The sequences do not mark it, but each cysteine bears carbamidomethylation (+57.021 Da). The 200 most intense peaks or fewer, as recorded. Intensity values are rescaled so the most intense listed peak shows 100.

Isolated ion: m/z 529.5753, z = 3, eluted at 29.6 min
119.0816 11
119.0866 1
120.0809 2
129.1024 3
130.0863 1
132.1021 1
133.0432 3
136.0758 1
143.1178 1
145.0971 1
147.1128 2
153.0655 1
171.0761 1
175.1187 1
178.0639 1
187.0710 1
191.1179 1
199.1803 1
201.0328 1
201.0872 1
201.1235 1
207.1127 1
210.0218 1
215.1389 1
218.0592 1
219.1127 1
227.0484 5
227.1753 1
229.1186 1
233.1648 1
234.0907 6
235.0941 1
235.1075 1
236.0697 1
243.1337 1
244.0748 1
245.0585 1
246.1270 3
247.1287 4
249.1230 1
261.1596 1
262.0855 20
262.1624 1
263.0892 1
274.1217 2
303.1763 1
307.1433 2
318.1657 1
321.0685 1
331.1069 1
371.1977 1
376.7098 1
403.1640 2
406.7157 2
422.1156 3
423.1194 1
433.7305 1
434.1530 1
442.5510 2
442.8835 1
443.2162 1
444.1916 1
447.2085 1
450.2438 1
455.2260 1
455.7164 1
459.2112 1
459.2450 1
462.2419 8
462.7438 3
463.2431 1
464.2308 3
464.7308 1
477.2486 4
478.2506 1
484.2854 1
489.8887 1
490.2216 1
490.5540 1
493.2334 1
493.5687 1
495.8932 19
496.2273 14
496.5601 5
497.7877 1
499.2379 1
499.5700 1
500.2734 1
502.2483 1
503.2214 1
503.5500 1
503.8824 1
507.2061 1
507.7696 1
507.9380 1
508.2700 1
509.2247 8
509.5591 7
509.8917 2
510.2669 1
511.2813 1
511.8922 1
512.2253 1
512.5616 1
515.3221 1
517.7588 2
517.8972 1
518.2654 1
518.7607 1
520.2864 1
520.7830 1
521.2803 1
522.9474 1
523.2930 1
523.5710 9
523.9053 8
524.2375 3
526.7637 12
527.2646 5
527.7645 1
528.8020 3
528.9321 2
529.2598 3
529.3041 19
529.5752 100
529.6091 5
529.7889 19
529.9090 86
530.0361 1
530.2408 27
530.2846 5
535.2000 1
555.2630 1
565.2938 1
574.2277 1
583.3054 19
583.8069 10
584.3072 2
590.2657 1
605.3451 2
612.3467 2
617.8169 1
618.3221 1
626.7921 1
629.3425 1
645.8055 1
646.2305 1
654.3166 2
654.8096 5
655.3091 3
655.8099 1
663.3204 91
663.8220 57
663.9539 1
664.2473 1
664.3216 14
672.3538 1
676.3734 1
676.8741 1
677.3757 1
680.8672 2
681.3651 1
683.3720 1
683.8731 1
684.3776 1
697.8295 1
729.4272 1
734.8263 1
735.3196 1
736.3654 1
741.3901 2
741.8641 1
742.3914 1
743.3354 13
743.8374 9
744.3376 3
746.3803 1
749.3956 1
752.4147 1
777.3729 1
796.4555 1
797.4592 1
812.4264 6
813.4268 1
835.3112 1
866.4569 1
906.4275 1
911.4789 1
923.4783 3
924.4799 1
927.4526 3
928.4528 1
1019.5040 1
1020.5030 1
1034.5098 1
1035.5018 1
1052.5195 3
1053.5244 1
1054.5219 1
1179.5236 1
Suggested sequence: TCCLEGNFKGLCK
Reliability: firm
Modifications: only the fixed ones
Explained intensity: 77%
Cleavages seen: 11 of 12
Order taken from the database: G10-L11
Fragment annotation:
- y1, 147.1128
- y2, 307.1433
- y4, 477.2486
- y5, 605.3451
- y5^2, 303.1763
- y6, 752.4147
- y6^2, 376.7098
- y7, 866.4569
- y7^2, 433.7305
- y8, 923.4783
- y8^2, 462.2419
- y9, 1052.5195
- y9^2, 526.7637
- y10^2, 583.3054
- y11^2, 663.3204
- y11^3, 442.5510
- y12^2, 743.3354
- y12^3, 495.8932
- b2, 262.0855
- b3, 422.1156
- b4, 535.2000
- b5, 664.2473
- b7, 835.3112
- y1-18, 129.1024
- y1-17, 130.0863
- y9-18, 1034.5098
- y9-17, 1035.5018
- y9-18^2, 517.7588
- y11-18^2, 654.3166
- y11-17^2, 654.8096
- y12-17^2, 734.8263
- b2-18, 244.0748
- b5-18, 646.2305
- a2, 234.0907
- a4, 507.2061
- prec-18^3, 523.5710
- prec^3, 529.5752
- internal-EG, 187.0710
- internal-LE-28, 215.1389
- internal-LE, 243.1337
- internal-CL-28, 246.1270
- internal-CL, 274.1217
- internal-CC, 321.0685
- internal-CLE, 403.1640
- internal-CCL, 434.1530
- imm. F, 120.0809
- imm. C(cam), 133.0432
- a2 M+1, 235.0941
- b2 M+1, 263.0892
- b3 M+1, 423.1194
- y11^3 M+1, 442.8835
- y11^3 M+2, 443.2162
- y8^2 M+1, 462.7438
- y8^2 M+2, 463.2431
- y4 M+1, 478.2506
- y12^3 M+1, 496.2273
- y12^3 M+2, 496.5601
- y9-18^2 M+1, 518.2654
- prec-18^3 M+1, 523.9053
- prec-18^3 M+2, 524.2375
- y9^2 M+1, 527.2646
- y9^2 M+2, 527.7645
- prec^3 M+1, 529.9090
- prec^3 M+2, 530.2408
- y10^2 M+1, 583.8069
- y10^2 M+2, 584.3072
- y11-17^2 M+1, 655.3091
- y11-17^2 M+2, 655.8099
- y11^2 M+1, 663.8220
- y11^2 M+2, 664.3216
- y12^2 M+1, 743.8374
- y12^2 M+2, 744.3376
- y8 M+1, 924.4799
- y9 M+1, 1053.5244
- y9 M+2, 1054.5219

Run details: Recorded for this sample: run type: standard. How were the ions fragmented? By HCD. Sample: chemically synthesised peptides.